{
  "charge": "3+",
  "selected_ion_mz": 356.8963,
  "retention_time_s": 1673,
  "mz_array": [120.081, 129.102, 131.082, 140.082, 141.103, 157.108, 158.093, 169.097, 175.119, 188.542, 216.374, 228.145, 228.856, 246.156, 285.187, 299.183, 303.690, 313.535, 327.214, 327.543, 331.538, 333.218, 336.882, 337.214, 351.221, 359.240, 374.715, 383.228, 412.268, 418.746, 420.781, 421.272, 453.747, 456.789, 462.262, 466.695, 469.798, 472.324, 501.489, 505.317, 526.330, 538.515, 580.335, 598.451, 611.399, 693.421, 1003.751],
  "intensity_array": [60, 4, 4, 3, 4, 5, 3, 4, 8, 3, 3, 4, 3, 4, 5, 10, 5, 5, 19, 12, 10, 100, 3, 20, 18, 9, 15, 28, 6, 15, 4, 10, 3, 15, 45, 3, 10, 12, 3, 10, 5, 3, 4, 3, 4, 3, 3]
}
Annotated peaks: 228.15 (b2); 246.16 (y2); 299.18 (b5^2+); 327.21 (b3); 351.22 (prec-17^3+); 359.24 (y3); 412.27 (b7^2+); 421.27 (y7^2+); 456.79 (y8^2+); 472.32 (y4); 580.34 (b5-17); 611.40 (y5-17); 693.42 (b6-17)
Possible sequences:
1. RAVNRLIRA (confidence 99%)
Molecular formula: C45H85N19O11 | Protein: SWI/SNF-related matrix-associated actin-dependent regulator of chromatin subfamily B member 1-A isoform X1 (LOC113503098, A0A7E5WKR5) | Protein positions: 378-386 | Termini: one end was not made by the enzyme | Order taken from the database: N4-R5, R8-A9

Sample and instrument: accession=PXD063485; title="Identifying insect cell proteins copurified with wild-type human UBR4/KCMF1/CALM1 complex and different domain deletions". The sample under study is from Trichoplusia ni. Human UBR4/KCMF1/CALM1 E4 ubiquitin ligase complexes (wild type and deletions of the KCMF1 ZZ-DZB domain, the UBR4 BS2 domain or the UBR4 UBL domain) were purified from insect cells. LC-MS identified insect proteins that copurify with the complexes, looking for proteins lost on domain deletion. Digests with three proteases were used to map the native N-termini of the copurified proteins. Each run is a combined search result covering several complex variants. Recorded for this sample: strain: High Five cells; material: purified recombinant human UBR4/KCMF1/CALM1 complex with copurified insect proteins; extract: HisTrap affinity and size-exclusion purification. Protein digestion was performed with Asp-N. The measurements used Orbitrap Exploris 480 as the mass spectrometer and HCD for fragmentation.